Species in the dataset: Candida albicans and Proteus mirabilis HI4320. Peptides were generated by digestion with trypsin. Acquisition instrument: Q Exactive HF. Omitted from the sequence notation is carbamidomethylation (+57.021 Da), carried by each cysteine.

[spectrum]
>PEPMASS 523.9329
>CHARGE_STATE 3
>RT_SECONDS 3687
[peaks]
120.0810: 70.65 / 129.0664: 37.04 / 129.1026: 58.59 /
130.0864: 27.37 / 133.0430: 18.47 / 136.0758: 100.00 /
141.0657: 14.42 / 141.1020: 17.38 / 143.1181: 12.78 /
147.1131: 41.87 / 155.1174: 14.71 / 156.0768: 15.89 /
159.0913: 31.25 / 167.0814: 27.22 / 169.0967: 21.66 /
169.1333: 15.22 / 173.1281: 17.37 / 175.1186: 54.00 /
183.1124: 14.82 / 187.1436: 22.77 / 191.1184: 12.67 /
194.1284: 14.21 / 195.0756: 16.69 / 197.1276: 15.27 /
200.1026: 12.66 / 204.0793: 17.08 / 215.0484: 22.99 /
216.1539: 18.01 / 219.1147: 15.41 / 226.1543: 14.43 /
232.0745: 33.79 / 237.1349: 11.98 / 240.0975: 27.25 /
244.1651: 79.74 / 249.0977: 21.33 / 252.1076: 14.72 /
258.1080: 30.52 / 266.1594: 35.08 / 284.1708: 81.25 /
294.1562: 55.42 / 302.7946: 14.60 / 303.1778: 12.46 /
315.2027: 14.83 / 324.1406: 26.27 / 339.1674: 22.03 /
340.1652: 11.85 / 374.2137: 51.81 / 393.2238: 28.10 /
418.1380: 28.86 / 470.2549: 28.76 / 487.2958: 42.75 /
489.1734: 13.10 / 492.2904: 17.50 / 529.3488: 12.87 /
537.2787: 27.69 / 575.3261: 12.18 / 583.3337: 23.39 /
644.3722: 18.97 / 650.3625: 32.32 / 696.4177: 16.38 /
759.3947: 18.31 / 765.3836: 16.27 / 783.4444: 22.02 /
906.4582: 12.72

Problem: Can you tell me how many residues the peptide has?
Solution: It contains 13 residues.

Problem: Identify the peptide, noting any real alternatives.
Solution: ACEQVAQSILWHK, 0.99

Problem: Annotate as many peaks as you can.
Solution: 129.10 y1-H2O; 130.09 y1-NH3; 133.04 immonium C(cam); 147.11 y1; 159.09 immonium W; 204.08 a2; 232.07 b2; 266.16 y2-H2O; 284.17 y2; 470.25 y3; 489.17 b4; 583.33 y4; 696.42 y5; 783.44 y6

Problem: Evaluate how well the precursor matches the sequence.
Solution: Calc. m/z 523.9329, error 0.0 ppm.

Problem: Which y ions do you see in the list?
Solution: y1, y2, y3, y4, y5 and y6.

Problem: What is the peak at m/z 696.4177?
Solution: mz=696.4177; ion=y5; description=the last 5 residues (ILWHK), charge 1+

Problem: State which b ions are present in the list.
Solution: b2 and b4.